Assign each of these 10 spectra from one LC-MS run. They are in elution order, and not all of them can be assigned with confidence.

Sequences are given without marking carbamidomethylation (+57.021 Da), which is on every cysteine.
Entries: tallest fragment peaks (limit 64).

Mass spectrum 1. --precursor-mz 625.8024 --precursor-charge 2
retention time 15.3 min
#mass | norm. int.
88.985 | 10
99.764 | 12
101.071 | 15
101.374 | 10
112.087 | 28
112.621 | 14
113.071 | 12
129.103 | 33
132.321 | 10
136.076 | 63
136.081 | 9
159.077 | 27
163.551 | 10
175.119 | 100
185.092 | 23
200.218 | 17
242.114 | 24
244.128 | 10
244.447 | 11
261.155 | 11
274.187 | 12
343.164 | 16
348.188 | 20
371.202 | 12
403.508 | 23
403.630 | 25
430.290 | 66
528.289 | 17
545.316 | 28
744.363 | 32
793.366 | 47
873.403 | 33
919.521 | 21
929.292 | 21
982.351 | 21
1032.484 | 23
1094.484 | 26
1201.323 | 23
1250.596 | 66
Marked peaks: {"immonium R-NH3": 112.087, "b2": 159.077, "y1": 175.119, "b3-H2O": 242.114, "b4-H2O": 343.164, "int DVR": 371.202, "y3": 430.290, "y4-NH3": 528.289, "y4": 545.316, "y6-NH3": 744.363, "y7-NH3": 873.403, "parent": 1250.596}
Top candidate: ASTTETDDVRR (prob. 90%)
Mods: none; Formula: C48H83N17O22; Precursor mass error: +0.3 ppm; Matched intensity: 46%; Precursor neutral mass: 1249.590 Da

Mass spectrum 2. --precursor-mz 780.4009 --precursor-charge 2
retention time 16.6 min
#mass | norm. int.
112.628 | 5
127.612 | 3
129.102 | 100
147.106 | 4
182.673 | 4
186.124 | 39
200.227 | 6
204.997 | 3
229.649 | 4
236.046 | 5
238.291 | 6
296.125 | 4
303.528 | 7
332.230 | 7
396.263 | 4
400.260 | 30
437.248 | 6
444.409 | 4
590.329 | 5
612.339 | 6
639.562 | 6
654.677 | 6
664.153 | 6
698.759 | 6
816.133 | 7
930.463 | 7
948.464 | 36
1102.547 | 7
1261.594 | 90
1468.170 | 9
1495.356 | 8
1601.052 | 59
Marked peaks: {"y1-H2O": 129.102, "y2-H2O": 186.124, "y3": 332.230, "b4": 396.263, "b6": 612.339, "y9-H2O": 930.463, "y9": 948.464, "y12": 1261.594}
Top candidate: LGKPSEPTDTSDKGK (prob. 90%)
Mods: none; Formula: C65H110N18O26; Precursor mass error: +2.2 ppm; Matched intensity: 58%; Precursor neutral mass: 1558.787 Da

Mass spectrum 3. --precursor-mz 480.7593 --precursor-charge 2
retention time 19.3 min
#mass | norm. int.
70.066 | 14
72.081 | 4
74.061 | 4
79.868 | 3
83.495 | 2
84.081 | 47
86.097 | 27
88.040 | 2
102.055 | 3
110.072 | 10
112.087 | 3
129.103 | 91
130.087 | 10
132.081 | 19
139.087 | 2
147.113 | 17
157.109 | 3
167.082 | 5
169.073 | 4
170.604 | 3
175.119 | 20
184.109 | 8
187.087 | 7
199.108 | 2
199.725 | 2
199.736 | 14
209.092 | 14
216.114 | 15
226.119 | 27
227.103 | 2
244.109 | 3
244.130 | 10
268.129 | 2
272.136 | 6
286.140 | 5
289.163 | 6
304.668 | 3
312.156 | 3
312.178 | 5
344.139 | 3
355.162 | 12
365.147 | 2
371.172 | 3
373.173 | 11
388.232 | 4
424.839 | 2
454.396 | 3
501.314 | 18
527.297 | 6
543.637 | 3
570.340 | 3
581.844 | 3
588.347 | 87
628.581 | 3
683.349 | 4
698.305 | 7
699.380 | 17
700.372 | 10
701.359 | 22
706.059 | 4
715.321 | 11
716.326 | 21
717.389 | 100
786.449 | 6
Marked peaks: {"immonium V": 72.081, "immonium K-NH3": 84.081, "immonium L/I": 86.097, "a1": 88.040, "immonium E": 102.055, "immonium R-NH3": 112.087, "y1-H2O": 157.109, "y1": 175.119, "b2-H2O": 226.119, "b2-NH3": 227.103, "b2": 244.130, "y2-NH3": 272.136, "y2": 289.163, "b3-H2O": 355.162, "b3": 373.173, "y3": 388.232, "y4": 501.314, "y5-H2O": 570.340, "y5": 588.347, "y6-H2O": 699.380, "y6": 717.389}
Top candidate: DKESLVNR (prob. 99%)
Mods: none; Formula: C39H69N13O15; Precursor mass error: +0.5 ppm; Matched intensity: 52%; Precursor neutral mass: 959.504 Da

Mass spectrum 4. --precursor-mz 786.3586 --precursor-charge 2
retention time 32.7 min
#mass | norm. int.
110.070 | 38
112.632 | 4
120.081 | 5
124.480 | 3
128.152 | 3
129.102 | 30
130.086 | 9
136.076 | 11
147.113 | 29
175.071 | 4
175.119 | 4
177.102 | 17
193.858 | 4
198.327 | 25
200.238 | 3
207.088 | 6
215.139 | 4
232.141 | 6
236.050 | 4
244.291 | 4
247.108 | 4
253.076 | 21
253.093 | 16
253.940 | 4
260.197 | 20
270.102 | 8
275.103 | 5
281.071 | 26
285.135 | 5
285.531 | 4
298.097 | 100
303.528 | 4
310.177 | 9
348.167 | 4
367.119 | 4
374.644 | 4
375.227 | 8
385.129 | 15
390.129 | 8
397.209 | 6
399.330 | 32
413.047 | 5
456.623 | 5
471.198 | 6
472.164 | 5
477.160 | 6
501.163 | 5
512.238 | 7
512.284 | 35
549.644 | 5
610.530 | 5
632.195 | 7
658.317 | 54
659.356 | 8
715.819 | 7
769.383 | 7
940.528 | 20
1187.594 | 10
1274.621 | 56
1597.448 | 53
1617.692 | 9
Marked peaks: {"immonium H": 110.070, "immonium F": 120.081, "y1-H2O": 129.102, "y1-NH3": 130.086, "y1": 147.113, "int SS": 175.071, "int HD": 253.093, "y2": 260.197, "a2": 270.102, "int FH": 285.135, "b2": 298.097, "b3-H2O": 367.119, "y3": 375.227, "b3": 385.129, "int AFHD": 471.198, "b4": 472.164, "y4": 512.284, "b5": 632.195, "y5": 659.356, "y8": 940.528, "y10": 1187.594, "y11": 1274.621}
Top candidate: CHSSCPIAFHDLK (prob. 99%)
Mods: only the fixed ones; Formula: C67H102N20O20S2; Precursor mass error: +0.4 ppm; Matched intensity: 53%; Organism: Schistosoma mansoni; Precursor neutral mass: 1570.703 Da

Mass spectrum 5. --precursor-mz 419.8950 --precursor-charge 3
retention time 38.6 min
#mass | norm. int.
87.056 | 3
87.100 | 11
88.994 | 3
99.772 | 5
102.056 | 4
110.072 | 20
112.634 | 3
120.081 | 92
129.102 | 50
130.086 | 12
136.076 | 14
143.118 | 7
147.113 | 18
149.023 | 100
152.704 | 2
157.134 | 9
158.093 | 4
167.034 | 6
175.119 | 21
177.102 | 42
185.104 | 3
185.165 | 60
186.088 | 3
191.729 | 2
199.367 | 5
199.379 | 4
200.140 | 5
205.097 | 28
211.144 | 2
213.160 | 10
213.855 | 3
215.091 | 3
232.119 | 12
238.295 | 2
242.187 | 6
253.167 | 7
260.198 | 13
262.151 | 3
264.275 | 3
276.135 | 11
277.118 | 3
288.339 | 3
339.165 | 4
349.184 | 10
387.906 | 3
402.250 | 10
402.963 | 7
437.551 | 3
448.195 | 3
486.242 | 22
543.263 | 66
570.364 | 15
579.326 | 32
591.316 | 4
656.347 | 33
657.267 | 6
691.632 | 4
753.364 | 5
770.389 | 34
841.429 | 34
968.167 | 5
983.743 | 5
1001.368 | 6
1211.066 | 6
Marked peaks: {"immonium N": 87.056, "immonium H": 110.072, "immonium F": 120.081, "y1-NH3": 158.093, "y1": 175.119, "int GF-CO": 177.102, "a2": 185.165, "int AN": 186.088, "int GF": 205.097, "b2": 213.160, "a3": 242.187, "y2": 262.151, "int GFA": 276.135, "y3": 349.184, "y4": 486.242, "y5": 543.263, "y6": 656.347, "y7-NH3": 753.364, "y7": 770.389, "y8": 841.429}
Top candidate: LVGFANLGHSSR (prob. 99%)
Mods: none; Formula: C55H88N18O16; Precursor mass error: +0.5 ppm; Matched intensity: 54%; Precursor neutral mass: 1256.663 Da

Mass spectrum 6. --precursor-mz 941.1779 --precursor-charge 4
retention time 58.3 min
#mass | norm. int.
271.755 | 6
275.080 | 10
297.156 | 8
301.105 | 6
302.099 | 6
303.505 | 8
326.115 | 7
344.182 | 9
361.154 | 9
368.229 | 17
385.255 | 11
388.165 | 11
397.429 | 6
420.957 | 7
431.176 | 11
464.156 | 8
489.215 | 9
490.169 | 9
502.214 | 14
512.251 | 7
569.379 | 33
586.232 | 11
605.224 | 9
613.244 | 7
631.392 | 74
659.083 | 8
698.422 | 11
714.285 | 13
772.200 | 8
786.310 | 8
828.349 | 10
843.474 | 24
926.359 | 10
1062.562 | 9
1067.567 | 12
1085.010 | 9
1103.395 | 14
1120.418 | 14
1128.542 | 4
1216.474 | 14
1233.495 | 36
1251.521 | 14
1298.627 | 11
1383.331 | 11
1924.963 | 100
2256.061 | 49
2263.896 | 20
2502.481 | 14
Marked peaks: {"int CN": 275.080, "int DDA": 302.099, "int ELT": 344.182, "int CLS": 361.154, "y3-NH3": 368.229, "y3": 385.255, "int CNL": 388.165, "b4": 431.176, "int TCNL": 489.215, "int NTCN": 490.169, "b5": 502.214, "y5": 569.379, "b6-H2O": 613.244, "y6": 698.422, "y18++": 1085.010, "b10-NH3": 1103.395, "b10": 1120.418, "y19++": 1128.542, "b11-NH3": 1216.474, "b11": 1233.495, "y16": 1924.963, "y19": 2256.061}
Top candidate: SLDDAENTCNLCLSEDPELTEEERNEELAPIR (prob. 90%)
Mods: only the fixed ones; Formula: C152H245N43O64S2; Precursor mass error: +3.9 ppm; Matched intensity: 55%; Precursor neutral mass: 3760.682 Da

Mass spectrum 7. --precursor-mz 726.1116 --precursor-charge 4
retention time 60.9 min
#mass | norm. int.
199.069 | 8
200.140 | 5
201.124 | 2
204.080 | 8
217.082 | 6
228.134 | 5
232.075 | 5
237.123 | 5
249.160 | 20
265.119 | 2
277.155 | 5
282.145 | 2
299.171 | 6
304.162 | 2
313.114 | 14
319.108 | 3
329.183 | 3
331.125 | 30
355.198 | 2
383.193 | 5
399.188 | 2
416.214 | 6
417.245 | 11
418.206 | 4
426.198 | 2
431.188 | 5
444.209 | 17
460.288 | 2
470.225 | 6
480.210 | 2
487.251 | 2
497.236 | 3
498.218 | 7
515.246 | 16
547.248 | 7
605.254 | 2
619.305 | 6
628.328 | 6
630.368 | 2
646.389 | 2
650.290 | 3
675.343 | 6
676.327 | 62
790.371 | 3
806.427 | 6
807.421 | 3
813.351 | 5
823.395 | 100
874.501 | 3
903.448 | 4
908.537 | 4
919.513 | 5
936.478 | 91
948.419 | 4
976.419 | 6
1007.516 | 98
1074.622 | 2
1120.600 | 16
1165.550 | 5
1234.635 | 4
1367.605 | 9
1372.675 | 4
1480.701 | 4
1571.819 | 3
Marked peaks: {"y4": 460.288, "y6": 646.389, "y7": 806.427, "y14-H2O++": 807.421, "y8": 919.513}
Top candidate: SPGEAWDVVNNTGLKNHYICSVLATR (prob. 60%)
Precursor neutral mass: 2900.417 Da
Probably co-isolated: YLCASSVDLYNHLSDFDLDKEAGDR [z=4] - b2 277.155, y4 418.206, y5 547.248, y6 675.343, y7 790.371, y8 903.448, y10 1165.550, y12 1367.605, y13 1480.701

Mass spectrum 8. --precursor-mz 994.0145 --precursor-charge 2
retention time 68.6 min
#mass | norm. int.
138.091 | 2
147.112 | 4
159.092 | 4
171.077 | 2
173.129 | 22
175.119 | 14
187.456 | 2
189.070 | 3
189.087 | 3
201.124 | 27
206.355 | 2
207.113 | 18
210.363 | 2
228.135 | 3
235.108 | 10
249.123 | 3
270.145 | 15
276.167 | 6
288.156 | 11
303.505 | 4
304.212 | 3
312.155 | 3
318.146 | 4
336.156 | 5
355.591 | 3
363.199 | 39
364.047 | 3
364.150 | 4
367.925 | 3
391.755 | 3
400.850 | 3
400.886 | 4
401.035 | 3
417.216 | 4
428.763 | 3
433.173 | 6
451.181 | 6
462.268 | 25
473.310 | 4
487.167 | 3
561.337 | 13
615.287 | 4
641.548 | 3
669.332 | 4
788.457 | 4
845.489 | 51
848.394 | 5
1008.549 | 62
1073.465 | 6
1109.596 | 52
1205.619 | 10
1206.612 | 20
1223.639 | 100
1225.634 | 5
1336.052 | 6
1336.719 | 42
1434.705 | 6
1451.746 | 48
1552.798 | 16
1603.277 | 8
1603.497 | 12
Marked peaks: {"int ST-H2O": 171.077, "a2": 173.129, "y1": 175.119, "int ST": 189.087, "b2": 201.124, "int SF-CO": 207.113, "int LN": 228.135, "int SF": 235.108, "int FT": 249.123, "b3-H2O": 270.145, "y2": 276.167, "b3": 288.156, "int SFT-H2O": 318.146, "int SFT": 336.156, "y3": 363.199, "int FTD": 364.150, "b4-H2O": 417.216, "int SFTD": 451.181, "y4": 462.268, "y5": 561.337, "y7": 788.457, "y8": 845.489, "y9": 1008.549, "y10": 1109.596, "y11-H2O": 1205.619, "y11-NH3": 1206.612, "y11": 1223.639, "y12": 1336.719, "y13": 1451.746, "y14": 1552.798}
Top candidate: SLSFTDLNTYGNLVVSTR (prob. 99%)
Mods: none; Formula: C87H139N23O30; Precursor mass error: +4.3 ppm; Matched intensity: 83%; Precursor neutral mass: 1986.014 Da

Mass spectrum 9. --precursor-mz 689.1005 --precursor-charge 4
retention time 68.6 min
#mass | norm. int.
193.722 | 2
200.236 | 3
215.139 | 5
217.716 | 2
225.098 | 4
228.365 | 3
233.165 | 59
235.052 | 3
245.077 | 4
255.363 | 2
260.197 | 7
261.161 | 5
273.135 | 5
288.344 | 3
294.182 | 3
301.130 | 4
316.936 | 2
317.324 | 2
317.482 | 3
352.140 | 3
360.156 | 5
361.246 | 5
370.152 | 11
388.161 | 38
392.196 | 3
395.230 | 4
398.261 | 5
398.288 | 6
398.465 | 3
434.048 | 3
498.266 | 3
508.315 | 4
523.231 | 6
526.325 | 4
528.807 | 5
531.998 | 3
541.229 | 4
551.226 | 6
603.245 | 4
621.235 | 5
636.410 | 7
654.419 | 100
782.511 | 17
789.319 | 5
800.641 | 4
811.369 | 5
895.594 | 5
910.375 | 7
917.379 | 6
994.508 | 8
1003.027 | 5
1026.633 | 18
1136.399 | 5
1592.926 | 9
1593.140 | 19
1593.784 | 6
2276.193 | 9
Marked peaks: {"int TL": 215.139, "int SH": 225.098, "a2": 233.165, "int DE": 245.077, "y2": 260.197, "b2": 261.161, "int HY-CO": 273.135, "int PPV": 294.182, "int HY": 301.130, "int PFD": 360.156, "y3": 361.246, "int YSH-H2O": 370.152, "int YSH": 388.161, "int PPVT": 395.230, "int PPVTL": 508.315, "int YSHY": 551.226, "y6-H2O": 636.410, "y6": 654.419, "y7": 782.511, "int PFDENW": 789.319, "b6": 811.369, "y8": 895.594, "y9": 1026.633}
Top candidate: FIYSHYPFDENWQMLKPPVTLK (prob. 90%)
Mods: none; Formula: C133H189N29O33S; Precursor mass error: +0.2 ppm; Matched intensity: 67%; Organism: Schistosoma mansoni; Precursor neutral mass: 2752.373 Da

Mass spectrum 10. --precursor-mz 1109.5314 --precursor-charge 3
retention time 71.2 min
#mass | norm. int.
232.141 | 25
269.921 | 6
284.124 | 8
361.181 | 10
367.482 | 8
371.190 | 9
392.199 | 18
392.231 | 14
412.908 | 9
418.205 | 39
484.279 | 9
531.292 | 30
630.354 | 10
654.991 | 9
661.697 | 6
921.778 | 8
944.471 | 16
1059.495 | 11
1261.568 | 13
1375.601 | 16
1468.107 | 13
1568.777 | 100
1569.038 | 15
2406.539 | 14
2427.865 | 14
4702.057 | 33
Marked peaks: {"y2": 232.141, "int PAD": 284.124, "y3": 361.181, "b4": 371.190, "y4": 418.205, "b5": 484.279, "y5": 531.292, "y6": 630.354, "y9": 944.471, "y10": 1059.495, "y12": 1261.568, "y13": 1375.601}
Top candidate: GVVDLVNNLTEPADSAENLNSDDNAEVLGEGR (prob. 90%)
Mods: none; Formula: C136H220N40O57; Precursor mass error: +5.3 ppm; Matched intensity: 42%; Organism: Schistosoma mansoni; Precursor neutral mass: 3325.572 Da

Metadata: Organism of origin: Schistosoma mansoni. Sample conditions: material: esophageal fragment; time: adult, 45 days after mouse infection. The digesting enzyme was trypsin.